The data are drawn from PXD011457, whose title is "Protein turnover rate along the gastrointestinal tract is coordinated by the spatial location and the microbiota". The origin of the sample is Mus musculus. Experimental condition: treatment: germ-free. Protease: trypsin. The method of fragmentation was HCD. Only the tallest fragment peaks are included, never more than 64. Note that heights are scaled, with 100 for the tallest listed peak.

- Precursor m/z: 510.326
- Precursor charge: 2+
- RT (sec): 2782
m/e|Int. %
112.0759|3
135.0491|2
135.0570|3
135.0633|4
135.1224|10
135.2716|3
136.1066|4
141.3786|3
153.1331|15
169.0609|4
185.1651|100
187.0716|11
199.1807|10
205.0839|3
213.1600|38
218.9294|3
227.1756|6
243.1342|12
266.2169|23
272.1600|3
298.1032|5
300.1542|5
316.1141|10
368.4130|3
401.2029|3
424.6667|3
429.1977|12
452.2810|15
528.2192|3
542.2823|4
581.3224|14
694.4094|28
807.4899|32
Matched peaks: y1 +K[+6.0201] = 153.1331; y2 +L = 266.2169; y4 +GE = 452.2810; y5 +E = 581.3224; y6 +L = 694.4094; y7 +I = 807.4899; b2 +LV = 213.1600; y1-H2O = 135.1224; y1-NH3 = 136.1066; a2 = 185.1651; int(EG-H2O) = 169.0609; int(EG) = 187.0716; int(IL-CO) = 199.1807; int(IL) = 227.1756; int(LE) = 243.1342; int(EGE-H2O) = 298.1032; int(LEG) = 300.1542; int(EGE) = 316.1141; int(LEGE) = 429.1977
Likeliest peptide: LVILEGELK[+6.0201]
Match confidence: 0.99
PTMs: a heavy SILAC label on K9
Formula: C41[13C]6H84N10O14
Bonds covered: 6 of 8
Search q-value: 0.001
Species: Mus musculus
Precursor neutral mass: 1018.637 Da